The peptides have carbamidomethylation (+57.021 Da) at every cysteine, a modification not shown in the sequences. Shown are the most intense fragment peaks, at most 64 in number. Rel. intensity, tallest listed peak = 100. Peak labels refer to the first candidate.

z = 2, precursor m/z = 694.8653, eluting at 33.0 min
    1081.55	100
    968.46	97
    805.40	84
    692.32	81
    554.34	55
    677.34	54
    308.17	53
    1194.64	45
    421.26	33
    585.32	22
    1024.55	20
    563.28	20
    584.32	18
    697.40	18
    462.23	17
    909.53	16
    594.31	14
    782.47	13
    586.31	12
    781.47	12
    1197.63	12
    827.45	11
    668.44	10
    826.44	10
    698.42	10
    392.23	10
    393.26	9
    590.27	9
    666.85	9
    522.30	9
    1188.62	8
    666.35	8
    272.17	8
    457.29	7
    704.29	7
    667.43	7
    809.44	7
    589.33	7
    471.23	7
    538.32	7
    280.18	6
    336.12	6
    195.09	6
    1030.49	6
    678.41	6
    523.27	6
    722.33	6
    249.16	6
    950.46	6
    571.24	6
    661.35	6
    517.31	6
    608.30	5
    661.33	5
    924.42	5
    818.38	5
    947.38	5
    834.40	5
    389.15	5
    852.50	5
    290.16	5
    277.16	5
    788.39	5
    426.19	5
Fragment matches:
y(7) 805.40
y(8) 968.46
y(9) 1081.55
y(10) 1194.64
y(11) 2+ 666.35
b(2) 195.09
b(3) 308.17
b(4) 421.26
b(5) 584.32
y(8)-H2O 950.46
b(3)-H2O 290.16
a(3) 280.18
a(4) 393.26
internal LY-CO 249.16
internal LY 277.16
y(11) 2+ M+1 666.85
Rank 1: GHILYNKEDATK, 99%
Modifications: none
Elemental formula: C61H97N17O20
Calculated mass: 1387.7096 Da
Precursor error: +4.7 ppm
Explained intensity: 45%
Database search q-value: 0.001
Order taken from the database: N6-K12

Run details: The sample was prepared from Adineta vaga. Recorded for this sample: material: whole animal soluble protein extract. Enzyme: trypsin. The mass spectrometer used for acquisition was timsTOF Pro.